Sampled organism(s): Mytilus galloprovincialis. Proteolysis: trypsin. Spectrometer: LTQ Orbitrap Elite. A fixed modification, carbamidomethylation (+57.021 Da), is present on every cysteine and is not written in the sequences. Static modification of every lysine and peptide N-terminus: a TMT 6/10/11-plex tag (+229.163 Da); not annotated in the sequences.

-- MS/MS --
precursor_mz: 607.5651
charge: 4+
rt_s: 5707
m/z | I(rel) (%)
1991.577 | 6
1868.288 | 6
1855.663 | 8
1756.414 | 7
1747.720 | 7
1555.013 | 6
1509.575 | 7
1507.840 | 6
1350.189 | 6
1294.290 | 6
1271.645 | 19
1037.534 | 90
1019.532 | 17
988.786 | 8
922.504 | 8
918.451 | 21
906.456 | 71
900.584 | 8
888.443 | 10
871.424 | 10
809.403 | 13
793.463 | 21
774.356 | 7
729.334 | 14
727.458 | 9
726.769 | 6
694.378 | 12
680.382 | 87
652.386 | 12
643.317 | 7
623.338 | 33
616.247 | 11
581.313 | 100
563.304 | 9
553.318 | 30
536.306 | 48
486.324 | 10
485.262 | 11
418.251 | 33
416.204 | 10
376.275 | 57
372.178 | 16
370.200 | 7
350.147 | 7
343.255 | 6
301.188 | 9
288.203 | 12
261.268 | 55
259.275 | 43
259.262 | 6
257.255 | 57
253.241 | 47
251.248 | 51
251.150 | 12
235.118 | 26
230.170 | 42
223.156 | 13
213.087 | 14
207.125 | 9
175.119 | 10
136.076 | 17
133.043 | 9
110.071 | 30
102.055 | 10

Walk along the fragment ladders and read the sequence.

For the precursor at m/z 607.5651 in charge state 4+, the neutral mass is 2426.231 Da.

y series, reading in from the C-terminus, initial value water plus a proton (19.018):
y1 376.275: +357.257 = K(+229.16)
y2 536.306: +160.031 = C(+57.02)
y3 623.338: +87.032 = S
y4 694.378: +71.040 = A
y5 809.403: +115.025 = D
y6 906.456: +97.053 = P
y7 1019.532: +113.076 = L/I
MH+ - last y ion: 1407.71 = residues left unassigned

The b series goes from the N-terminus, and its starting value is a proton (1.007):
b2 418.251: +417.244 = possibly G + M, or S + T, after taking off the terminal +229.16 (order not shown)
b3 581.313: +163.062 = Y
b4 680.382: +99.069 = V
b5 793.463: +113.081 = L/I
b6 922.504: +129.041 = E
b7 1037.534: +115.030 = D
b9 1271.645: +234.111 = possibly A + Y, or F + S, or H + P (order not shown)

From b 1271.645, y 1019.532 and the neutral mass: 137.07 = H

Sequence with mass gaps: [gap 417.244]YVLED[gap 234.111]HLPDASCK. L = Leu or Ile.

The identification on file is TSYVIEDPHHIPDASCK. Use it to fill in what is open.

- (tmt)-TS: calculated 417.243, observed 417.244
- PH: calculated 234.112, observed 234.111
Whole peptide: calculated 2426.231 Da, measured 2426.231.

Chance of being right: 99%
Assigned peaks:
imm(E): 102.06
imm(H): 110.07
imm(C(cam)): 133.04
imm(Y): 136.08
PH-CO internal: 207.13
DP internal: 213.09
HI-CO internal: 223.16
cleaved tag: 230.17
PH internal: 235.12
HI internal: 251.15
DPH internal: 350.15
PHH internal: 372.18
y1: 376.28
b2: 418.25
PHHI internal: 485.26
y2: 536.31
a3: 553.32
b3-H2O: 563.30
b3: 581.31
y3: 623.34
a4: 652.39
b4: 680.38
y4: 694.38
b5: 793.46
y5: 809.40
y6-H2O: 888.44
y6: 906.46
b6: 922.50
y7: 1019.53
b7: 1037.53
b9: 1271.65